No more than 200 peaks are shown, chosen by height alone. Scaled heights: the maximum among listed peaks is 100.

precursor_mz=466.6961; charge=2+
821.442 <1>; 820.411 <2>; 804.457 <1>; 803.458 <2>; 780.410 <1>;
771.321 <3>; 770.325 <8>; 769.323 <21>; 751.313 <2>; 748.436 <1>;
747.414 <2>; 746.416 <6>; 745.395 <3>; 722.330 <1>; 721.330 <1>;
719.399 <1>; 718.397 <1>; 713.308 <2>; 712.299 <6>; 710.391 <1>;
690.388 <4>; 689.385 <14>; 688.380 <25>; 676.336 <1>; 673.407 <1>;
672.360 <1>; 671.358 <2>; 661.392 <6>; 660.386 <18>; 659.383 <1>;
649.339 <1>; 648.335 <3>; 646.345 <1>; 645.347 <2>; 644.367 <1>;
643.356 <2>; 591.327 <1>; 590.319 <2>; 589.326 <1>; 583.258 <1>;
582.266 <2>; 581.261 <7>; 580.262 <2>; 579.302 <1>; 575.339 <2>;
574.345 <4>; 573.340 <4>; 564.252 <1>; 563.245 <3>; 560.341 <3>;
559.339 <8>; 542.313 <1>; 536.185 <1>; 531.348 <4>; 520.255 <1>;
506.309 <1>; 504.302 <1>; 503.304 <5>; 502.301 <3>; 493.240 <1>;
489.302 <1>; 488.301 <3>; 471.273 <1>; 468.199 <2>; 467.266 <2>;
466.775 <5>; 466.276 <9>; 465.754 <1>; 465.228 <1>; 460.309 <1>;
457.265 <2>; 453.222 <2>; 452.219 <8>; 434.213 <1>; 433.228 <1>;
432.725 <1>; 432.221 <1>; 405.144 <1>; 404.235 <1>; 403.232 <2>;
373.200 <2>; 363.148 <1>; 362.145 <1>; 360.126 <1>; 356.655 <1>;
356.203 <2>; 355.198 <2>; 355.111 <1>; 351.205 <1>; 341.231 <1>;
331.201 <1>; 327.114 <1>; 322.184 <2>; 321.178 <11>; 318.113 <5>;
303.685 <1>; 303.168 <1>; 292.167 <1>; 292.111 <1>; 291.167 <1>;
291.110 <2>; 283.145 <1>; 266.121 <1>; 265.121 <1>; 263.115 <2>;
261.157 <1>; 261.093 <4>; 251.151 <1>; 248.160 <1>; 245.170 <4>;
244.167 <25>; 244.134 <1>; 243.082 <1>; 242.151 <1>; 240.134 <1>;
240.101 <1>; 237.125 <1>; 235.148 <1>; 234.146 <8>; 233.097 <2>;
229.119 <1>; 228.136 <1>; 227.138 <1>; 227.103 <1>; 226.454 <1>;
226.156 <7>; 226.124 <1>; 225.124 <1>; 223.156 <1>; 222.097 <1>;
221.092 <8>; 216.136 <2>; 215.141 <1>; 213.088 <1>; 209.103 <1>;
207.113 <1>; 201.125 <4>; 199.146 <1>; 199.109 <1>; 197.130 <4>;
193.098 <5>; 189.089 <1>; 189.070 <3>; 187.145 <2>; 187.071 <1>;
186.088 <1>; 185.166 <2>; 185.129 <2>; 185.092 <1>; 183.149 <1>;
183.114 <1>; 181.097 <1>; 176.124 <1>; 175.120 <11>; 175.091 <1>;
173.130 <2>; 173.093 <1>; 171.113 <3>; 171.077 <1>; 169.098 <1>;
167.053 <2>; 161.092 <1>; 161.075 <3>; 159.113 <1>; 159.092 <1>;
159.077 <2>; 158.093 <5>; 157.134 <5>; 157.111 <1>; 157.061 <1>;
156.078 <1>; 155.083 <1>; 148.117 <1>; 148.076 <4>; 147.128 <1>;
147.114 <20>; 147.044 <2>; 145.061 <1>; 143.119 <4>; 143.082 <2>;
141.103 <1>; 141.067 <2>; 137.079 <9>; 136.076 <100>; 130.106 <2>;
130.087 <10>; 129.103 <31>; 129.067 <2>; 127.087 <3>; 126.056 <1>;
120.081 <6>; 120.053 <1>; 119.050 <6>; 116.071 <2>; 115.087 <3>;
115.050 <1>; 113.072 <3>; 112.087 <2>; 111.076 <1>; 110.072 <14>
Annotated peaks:
- y1 +K, 147.114
- y2 +S, 234.146
- y3 +S, 321.178
- y4 +M, 452.219
- y5 +E, 581.261
- y6 +M, 712.299
- y6++, 356.655
- y7 +G, 769.323
- b2 +YG, 221.092
- y1-H2O, 129.103
- y1-NH3, 130.087
- y2-H2O, 216.136
- y3-H2O, 303.168
- y4-H2O, 434.213
- y7-H2O, 751.313
- a2, 193.098
- internal GME, 318.113
- Y immonium, 136.076
- y1-H2O iso1, 130.106
- Y immonium iso1, 137.079
- y1 iso1, 148.117
- b2 iso1, 222.097
- y2 iso1, 235.148
- y3 iso1, 322.184
- y4 iso1, 453.222
- y5 iso1, 582.266
- y6 iso1, 713.308
- y7 iso1, 770.325
- y7 iso2, 771.321
Best candidate: YGMEMSSK (confident, 99%)
Precursor neutral mass: 931.378 Da
Stretches of unproven order: none

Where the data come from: Digestion enzyme: trypsin. The peptide ions were fragmented by HCD.